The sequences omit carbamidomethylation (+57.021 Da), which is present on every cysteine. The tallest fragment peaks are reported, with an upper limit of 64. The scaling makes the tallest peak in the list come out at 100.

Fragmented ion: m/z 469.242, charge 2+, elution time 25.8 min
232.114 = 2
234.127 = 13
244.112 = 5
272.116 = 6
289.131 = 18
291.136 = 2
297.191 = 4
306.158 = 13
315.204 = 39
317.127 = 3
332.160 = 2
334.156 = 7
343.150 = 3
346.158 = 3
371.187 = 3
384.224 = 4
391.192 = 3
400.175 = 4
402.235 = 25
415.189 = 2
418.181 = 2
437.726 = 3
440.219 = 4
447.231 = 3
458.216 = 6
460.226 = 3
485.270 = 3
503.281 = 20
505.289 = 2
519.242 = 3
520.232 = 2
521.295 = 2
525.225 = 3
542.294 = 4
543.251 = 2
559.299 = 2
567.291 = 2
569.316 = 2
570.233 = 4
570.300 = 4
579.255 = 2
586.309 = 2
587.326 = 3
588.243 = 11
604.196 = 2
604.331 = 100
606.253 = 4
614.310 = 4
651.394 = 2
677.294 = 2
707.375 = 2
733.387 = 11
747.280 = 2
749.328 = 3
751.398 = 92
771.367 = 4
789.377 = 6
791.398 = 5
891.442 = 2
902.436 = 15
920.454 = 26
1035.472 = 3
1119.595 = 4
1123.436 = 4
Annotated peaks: 297.191 y3-H2O, 306.158 a2, 315.204 y3, 334.156 b2, 384.224 y4-H2O, 402.235 y4, 485.270 y5-H2O, 503.281 y5, 604.331 y6, 733.387 y7-H2O, 751.398 y7
Best hit: WFTTSPAK (99%)
PTMs: none
Molecular formula: C45H64N10O12
Calculated monoisotopic mass: 936.4705 Da
Share of listed intensity explained: 58%
Bonds covered: 5 of 7
Measured neutral mass: 936.469 Da
Order not fixed by the main ion series: P6-K8

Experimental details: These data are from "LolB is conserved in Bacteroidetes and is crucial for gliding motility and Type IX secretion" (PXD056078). The sample derives from Flavobacterium johnsoniae. Proteolysis was carried out with trypsin. The spectra were recorded on timsTOF Pro.